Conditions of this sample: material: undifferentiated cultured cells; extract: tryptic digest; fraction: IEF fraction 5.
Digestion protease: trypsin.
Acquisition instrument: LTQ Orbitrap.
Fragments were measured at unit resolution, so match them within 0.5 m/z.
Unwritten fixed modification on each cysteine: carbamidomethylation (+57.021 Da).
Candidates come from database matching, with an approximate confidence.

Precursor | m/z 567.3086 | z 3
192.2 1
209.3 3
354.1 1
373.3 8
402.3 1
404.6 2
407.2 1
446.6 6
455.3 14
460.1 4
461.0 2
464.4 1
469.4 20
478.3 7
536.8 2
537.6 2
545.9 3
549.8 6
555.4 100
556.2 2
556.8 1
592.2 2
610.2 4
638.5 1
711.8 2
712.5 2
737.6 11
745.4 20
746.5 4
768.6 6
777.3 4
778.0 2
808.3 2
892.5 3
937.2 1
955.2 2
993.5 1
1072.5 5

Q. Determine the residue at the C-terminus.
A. Lysine, written K.

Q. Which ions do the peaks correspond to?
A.
407.2 y3 +FIK
745.4 y6 +PQI
373.3 y6^2
892.5 y7 +F
446.6 y7^2
993.5 y8 +T
545.9 y9^2 +P
610.2 b5
808.3 b7 +PT
404.6 b7^2
478.3 b8^2 +F
777.3 b13^2
1072.5 y9-18
536.8 y9-18^2
737.6 y12-18^2
469.4 b8-18^2
711.8 b12-18^2

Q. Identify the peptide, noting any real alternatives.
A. AHTNWPTFPQIFIK
How sure: 99%

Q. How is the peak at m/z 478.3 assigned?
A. m/z 478.3 is identified as b8^2, representing the first 8 residues (AHTNWPTF), charge 2+.